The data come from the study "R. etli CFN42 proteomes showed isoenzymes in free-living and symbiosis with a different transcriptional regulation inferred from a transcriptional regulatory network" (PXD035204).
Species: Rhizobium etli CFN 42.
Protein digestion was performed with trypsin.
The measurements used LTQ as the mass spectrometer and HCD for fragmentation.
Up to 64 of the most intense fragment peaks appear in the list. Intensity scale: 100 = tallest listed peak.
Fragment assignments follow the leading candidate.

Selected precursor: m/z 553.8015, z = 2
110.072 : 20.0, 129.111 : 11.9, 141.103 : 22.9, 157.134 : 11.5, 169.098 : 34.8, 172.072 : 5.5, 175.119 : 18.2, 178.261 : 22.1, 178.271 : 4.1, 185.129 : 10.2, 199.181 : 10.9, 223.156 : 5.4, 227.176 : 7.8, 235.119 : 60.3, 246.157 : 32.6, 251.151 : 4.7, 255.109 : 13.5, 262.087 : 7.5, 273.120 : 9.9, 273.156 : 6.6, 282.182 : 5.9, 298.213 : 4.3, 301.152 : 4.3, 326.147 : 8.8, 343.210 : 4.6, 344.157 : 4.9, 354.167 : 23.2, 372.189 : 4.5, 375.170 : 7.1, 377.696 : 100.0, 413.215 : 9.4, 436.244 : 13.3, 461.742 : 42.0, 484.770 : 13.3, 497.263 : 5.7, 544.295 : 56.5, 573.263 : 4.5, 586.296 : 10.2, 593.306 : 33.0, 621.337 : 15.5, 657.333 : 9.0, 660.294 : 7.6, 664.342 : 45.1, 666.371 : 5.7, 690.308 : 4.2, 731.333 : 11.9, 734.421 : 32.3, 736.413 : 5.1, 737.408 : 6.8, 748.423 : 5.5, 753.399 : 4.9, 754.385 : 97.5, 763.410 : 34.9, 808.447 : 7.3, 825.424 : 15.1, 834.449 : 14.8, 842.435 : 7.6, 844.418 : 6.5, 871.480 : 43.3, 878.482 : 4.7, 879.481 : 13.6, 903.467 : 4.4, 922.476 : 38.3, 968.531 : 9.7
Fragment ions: 175.12 [y1 +R] | 343.21 [y3 +AP] | 586.30 [y5 +NQ[Deamidated]] | 657.33 [y6 +A] | 754.39 [y7 +P] | 377.70 [y7++] | 825.42 [y8 +A] | 413.22 [y8++] | 922.48 [y9 +P] | 461.74 [y9++] | 497.26 [y10++ +A] | 185.13 [b2 +IA] | 282.18 [b3 +P] | 157.13 [a2]
ID: IAPAPANQ[Deamidated]APR, possible, 50%; else IAPAPAN[Deamidated]QAPR, possible, 40%
Localization is not certain.